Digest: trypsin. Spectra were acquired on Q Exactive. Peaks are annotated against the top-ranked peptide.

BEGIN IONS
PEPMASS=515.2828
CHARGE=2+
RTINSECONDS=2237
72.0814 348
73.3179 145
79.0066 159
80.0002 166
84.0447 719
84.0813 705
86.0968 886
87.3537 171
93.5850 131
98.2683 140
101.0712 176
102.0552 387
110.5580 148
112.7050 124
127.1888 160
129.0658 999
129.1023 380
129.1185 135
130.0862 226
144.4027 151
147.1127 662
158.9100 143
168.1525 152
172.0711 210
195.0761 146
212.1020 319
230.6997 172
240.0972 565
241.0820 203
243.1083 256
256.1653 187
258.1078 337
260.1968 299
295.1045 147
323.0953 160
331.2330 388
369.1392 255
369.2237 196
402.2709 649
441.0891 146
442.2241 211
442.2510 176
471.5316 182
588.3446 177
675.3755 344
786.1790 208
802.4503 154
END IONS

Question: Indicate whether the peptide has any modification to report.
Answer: The answer is no.

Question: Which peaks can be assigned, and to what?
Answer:
y1 +K: 147.1127
y2 +L: 260.1968
y3 +A: 331.2330
y4 +A: 402.2709
b2 +EQ: 258.1078
y1-H2O: 129.1023
y1-NH3: 130.0862
y8-NH3(2+): 442.2510
b2-H2O: 240.0972
b2-NH3: 241.0820
b3-H2O: 369.1392
a1: 102.0552
LAA internal: 256.1653
immonium E-H2O: 84.0447
immonium K-NH3: 84.0813
immonium L/I: 86.0968
immonium Q: 101.0712

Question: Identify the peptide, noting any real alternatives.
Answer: EQEQLAALK, 0.99
Probably co-isolated: GGGALSAVAATR, charge 2, m/z 515.79; its peaks: b3 172.0711, b4 243.1083, y6 588.3446, y7 675.3755